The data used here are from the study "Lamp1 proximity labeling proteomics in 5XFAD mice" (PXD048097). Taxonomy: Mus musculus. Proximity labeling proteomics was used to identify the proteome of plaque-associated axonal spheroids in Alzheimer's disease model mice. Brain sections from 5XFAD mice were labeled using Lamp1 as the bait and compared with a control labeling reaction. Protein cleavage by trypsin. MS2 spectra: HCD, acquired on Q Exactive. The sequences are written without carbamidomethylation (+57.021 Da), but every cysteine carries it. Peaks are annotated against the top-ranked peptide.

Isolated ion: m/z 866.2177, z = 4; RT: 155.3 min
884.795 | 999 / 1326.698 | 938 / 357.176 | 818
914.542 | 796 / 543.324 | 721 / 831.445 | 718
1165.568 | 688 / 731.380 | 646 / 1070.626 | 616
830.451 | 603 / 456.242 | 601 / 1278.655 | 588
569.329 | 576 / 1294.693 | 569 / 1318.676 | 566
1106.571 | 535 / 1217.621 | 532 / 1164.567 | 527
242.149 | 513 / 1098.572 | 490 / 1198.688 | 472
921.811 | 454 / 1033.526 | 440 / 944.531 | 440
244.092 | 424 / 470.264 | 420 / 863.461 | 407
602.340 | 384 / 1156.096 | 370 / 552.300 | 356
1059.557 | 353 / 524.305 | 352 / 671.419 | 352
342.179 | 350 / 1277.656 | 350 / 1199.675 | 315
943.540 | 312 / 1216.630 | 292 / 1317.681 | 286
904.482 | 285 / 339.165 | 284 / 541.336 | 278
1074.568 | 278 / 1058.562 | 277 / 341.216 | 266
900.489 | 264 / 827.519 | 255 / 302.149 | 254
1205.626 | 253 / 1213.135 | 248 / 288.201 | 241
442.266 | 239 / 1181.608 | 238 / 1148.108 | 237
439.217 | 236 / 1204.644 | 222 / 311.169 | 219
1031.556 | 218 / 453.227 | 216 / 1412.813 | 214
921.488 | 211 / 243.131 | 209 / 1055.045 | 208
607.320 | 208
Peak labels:
288.201	y2
543.324	y5
671.419	y6
827.519	y8
914.542	y9
1070.626	y11
1198.688	y12
1412.813	y14
904.482	y17²⁺
1055.045	y20²⁺
1098.572	y21²⁺
1148.108	y22²⁺
1204.644	y23²⁺
1326.698	y25²⁺
884.795	y25³⁺
456.242	b4
569.329	b5
831.445	y16-NH3²⁺
1294.693	y25-CH4SO²⁺
1317.681	y25-H2O²⁺
439.217	b4-NH3
552.300	b5-NH3
1216.630	b22-NH3²⁺
541.336	a5
339.165	internal-LEN-H2O
357.176	internal-LEN
Peptide matches:
#1 VLENILQPM[+15.9949]IVSGMLEHETIQGVSGVKPTGLR (fairly high)
Mods: oxidation on M9
Chemical formula: C151H257N41O47S2
Precursor mass error: -0.1 ppm
Share of listed intensity explained: 46%
Bond coverage: 16 of 31
From protein: Unconventional myosin-Va (Myo5a, Q99104)
Organism: Mus musculus
Precursor neutral mass: 3460.842 Da
Residues whose order the peaks leave open: V1-N4, L6-Q7, P8-M9, G13-L15, E16-E18, T19-I20, G22-V23, G25-V26, P28-G30, L31-R32
Likely interfering peptide: LQVEHPVTEMITGTDLVEWQLR, 3+, precursor 865.44. Ions: b2 242.149, b3 341.216, y4 602.340, b5 607.320, y5 731.380, y6 830.451, b9 1033.526, y8 1058.562, b10 1164.567, b11 1277.656